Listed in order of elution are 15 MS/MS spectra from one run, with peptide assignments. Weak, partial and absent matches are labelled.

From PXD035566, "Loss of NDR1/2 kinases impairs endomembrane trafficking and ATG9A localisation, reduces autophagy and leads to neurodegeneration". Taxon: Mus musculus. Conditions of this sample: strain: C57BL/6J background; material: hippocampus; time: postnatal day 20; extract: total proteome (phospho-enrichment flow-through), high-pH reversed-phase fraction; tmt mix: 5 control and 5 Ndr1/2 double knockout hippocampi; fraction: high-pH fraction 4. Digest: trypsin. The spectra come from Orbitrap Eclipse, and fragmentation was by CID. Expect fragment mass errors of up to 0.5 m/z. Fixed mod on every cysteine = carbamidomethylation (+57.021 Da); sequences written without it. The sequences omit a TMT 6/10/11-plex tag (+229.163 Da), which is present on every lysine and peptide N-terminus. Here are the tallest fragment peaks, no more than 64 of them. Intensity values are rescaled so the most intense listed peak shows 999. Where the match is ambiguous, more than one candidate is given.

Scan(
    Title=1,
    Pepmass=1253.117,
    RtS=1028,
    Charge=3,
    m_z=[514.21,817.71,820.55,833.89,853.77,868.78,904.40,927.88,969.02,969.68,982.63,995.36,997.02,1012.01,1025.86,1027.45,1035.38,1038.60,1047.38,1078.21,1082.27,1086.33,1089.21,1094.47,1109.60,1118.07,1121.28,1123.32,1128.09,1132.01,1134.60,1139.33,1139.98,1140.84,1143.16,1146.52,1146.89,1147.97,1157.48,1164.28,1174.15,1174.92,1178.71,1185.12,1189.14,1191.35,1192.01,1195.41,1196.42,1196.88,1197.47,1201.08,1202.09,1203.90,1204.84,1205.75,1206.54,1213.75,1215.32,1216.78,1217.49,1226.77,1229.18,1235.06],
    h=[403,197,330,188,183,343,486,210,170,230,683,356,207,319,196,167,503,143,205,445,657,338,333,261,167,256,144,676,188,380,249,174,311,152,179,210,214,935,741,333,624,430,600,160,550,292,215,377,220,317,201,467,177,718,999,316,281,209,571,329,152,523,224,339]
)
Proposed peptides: no reliable match

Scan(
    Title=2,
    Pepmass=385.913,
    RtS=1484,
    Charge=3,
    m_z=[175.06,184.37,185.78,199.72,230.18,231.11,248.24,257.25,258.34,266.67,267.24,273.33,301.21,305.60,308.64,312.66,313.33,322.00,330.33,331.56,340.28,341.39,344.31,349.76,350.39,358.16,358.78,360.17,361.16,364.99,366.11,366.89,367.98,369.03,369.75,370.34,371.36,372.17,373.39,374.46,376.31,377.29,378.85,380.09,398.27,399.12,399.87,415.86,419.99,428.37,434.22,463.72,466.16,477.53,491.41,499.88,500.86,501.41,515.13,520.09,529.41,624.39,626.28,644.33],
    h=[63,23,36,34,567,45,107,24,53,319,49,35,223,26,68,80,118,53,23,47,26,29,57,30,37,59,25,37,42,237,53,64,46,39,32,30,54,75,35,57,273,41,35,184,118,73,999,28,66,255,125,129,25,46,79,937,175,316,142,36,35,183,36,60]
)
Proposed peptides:
  AASALKH | 45%
  something unlisted | 55%
Assigned peaks: y6^2 at 428.37 | b1 at 301.21 | b2 at 372.17 | b3^2 at 230.18 | b5-H2O^2 at 313.33 | precursor-H2O^3 at 380.09

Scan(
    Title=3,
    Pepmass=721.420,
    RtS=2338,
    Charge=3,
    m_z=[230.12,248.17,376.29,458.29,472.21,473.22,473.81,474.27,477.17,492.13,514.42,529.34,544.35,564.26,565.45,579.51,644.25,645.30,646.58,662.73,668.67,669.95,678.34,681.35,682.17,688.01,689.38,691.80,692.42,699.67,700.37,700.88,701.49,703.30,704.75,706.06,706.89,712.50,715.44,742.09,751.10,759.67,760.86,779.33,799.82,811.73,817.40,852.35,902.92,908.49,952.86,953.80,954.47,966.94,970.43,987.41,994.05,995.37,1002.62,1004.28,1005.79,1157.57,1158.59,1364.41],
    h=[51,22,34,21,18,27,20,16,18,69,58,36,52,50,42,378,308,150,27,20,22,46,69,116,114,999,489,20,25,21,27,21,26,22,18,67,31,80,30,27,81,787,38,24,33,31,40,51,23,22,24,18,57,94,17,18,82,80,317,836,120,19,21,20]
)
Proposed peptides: no confident match

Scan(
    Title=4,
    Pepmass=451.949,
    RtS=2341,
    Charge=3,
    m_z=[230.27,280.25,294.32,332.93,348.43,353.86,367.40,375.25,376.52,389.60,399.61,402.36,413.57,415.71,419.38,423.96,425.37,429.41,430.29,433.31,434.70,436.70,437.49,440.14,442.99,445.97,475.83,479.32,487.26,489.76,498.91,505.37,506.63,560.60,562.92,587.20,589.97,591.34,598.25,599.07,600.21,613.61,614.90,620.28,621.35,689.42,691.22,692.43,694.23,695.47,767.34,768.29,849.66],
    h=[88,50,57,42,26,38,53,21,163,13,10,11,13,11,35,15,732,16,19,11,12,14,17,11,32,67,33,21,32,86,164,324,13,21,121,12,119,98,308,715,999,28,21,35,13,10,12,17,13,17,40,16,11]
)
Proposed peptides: no reliable match

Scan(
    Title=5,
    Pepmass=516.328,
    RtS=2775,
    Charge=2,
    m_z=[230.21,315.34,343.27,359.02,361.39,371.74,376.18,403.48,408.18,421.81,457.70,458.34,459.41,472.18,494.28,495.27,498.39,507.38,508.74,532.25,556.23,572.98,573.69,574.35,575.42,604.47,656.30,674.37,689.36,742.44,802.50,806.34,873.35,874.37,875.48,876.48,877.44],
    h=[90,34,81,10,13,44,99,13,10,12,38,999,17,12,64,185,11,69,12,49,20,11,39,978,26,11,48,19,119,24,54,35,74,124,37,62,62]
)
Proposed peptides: none found

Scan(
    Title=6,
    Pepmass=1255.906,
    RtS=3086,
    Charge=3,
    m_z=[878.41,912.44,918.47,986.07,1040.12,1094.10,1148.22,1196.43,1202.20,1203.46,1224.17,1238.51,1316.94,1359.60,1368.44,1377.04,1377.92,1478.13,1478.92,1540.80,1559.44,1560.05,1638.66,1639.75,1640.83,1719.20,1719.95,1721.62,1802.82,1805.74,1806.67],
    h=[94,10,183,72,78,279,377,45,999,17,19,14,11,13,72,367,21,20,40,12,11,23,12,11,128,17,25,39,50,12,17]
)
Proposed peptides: unidentified

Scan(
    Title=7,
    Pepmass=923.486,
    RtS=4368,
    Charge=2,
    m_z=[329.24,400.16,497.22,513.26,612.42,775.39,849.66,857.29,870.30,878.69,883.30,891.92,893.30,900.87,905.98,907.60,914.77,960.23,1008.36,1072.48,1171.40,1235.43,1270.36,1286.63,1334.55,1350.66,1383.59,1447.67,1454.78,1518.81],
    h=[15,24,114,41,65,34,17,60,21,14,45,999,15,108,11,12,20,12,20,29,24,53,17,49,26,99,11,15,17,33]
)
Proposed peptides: unidentified

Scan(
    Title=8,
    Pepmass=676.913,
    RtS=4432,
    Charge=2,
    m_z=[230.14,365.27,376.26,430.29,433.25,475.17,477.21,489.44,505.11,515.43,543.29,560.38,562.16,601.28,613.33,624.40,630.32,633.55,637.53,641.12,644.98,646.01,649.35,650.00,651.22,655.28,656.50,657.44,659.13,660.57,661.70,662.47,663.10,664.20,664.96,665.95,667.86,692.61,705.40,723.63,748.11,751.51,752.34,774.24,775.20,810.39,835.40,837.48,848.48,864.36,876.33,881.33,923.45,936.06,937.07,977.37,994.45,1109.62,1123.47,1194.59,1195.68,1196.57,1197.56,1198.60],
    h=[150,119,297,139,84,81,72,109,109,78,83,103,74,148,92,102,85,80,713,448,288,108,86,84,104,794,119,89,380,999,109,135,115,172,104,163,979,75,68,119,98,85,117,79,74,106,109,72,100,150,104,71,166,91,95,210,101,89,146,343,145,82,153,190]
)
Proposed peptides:
  EAITFSVK | 45%
  EAIATYVK | 20%
  something unlisted | 35%
Assigned peaks (best match): y1 at 376.26 | y2 at 475.17 | y3 at 562.16 | y5 at 810.39 | y6 at 923.45 | y7 at 994.45 | b2 at 430.29 | b3 at 543.29 | b7 at 977.37 | a3 at 515.43 | precursor-H2O^2 at 667.86

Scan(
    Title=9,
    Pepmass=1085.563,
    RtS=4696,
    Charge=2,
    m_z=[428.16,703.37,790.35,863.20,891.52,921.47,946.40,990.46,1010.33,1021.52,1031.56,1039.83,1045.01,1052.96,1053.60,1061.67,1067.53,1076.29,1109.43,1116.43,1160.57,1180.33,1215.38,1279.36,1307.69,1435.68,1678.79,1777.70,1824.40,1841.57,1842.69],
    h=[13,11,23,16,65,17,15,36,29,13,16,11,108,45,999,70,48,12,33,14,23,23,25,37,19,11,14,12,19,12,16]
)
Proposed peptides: no reliable match

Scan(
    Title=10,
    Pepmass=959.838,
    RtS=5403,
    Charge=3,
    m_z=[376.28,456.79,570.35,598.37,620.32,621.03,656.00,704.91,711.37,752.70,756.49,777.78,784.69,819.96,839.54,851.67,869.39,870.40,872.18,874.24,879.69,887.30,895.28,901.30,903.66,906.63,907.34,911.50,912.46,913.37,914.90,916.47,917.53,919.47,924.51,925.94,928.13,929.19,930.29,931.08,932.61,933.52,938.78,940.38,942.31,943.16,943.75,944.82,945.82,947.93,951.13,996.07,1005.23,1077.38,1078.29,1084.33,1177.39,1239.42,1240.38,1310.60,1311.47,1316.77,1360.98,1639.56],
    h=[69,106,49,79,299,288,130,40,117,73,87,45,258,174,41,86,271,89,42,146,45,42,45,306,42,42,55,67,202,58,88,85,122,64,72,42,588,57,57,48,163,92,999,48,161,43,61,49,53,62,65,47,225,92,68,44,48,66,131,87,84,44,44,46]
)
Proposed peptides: none found

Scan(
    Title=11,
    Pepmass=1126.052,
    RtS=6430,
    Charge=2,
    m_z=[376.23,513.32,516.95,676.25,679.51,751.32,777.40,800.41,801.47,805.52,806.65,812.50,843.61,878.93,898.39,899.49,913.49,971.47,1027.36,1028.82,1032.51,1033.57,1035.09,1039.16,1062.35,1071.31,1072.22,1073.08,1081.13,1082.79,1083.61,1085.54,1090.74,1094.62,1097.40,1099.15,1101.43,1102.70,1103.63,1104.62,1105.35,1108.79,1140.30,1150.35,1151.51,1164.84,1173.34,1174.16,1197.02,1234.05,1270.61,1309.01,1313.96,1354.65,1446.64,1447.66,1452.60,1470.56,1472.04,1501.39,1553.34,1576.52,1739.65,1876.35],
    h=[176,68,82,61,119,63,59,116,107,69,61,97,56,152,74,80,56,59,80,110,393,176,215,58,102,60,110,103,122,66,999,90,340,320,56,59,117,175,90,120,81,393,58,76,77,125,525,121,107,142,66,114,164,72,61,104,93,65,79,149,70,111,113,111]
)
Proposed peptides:
  GLLYECCVEFCQSK | 75%
  something unlisted | 25%
Assigned peaks: y1 at 376.23 | y4 at 751.32 | y5 at 898.39 | y6 at 1027.36 | y9 at 1446.64 | b3 at 513.32 | b4 at 676.25 | b5 at 805.52 | a5 at 777.40 | a7 at 1097.40

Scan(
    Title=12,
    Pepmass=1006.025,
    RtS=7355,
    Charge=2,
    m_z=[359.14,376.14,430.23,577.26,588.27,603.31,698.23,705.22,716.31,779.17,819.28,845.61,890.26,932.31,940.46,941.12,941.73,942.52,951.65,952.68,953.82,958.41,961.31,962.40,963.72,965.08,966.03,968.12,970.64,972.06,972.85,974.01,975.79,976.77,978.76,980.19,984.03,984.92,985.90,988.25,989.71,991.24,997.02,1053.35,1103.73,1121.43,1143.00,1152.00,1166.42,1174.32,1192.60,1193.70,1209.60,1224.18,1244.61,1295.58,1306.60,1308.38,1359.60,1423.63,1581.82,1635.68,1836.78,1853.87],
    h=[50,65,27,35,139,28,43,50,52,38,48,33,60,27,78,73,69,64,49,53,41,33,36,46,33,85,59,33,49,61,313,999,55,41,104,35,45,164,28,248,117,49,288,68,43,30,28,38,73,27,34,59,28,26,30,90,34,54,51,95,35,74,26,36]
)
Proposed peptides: unidentified

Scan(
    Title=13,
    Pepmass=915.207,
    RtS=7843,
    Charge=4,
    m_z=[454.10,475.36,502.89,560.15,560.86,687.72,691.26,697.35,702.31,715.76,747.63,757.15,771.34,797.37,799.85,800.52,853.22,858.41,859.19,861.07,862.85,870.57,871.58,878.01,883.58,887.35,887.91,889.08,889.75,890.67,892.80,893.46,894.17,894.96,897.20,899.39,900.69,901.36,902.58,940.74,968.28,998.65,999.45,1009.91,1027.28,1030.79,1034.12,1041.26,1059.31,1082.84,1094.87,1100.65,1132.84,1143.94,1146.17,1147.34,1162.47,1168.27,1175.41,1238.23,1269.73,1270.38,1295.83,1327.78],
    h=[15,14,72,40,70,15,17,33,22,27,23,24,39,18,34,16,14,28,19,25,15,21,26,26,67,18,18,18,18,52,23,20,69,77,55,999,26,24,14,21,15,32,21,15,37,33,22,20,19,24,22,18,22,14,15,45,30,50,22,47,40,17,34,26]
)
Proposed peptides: none found

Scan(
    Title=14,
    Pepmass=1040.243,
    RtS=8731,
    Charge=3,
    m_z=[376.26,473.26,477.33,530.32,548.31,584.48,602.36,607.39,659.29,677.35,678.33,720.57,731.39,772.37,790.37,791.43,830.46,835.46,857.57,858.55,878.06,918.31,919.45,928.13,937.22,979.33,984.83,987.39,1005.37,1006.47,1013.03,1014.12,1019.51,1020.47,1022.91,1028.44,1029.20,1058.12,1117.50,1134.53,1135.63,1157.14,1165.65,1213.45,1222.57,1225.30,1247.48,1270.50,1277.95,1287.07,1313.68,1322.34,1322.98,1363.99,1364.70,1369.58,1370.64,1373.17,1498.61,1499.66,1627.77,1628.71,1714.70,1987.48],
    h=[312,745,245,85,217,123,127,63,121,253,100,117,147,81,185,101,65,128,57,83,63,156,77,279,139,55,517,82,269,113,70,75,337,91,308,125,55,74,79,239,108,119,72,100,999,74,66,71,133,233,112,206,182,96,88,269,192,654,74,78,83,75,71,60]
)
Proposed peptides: unassigned

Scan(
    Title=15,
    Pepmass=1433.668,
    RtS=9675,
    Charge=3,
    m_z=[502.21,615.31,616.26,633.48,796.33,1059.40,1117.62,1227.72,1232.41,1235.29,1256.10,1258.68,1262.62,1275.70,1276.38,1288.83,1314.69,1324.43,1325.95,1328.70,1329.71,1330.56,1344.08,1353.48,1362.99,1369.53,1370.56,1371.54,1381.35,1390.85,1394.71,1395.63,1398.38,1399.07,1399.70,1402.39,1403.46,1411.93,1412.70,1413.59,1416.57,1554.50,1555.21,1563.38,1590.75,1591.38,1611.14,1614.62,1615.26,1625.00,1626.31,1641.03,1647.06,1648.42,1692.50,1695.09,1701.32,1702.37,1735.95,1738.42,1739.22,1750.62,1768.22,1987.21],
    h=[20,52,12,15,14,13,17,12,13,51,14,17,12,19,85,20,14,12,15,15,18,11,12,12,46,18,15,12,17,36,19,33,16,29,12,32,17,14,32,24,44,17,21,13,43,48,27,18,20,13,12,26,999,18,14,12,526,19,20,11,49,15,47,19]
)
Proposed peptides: no confident match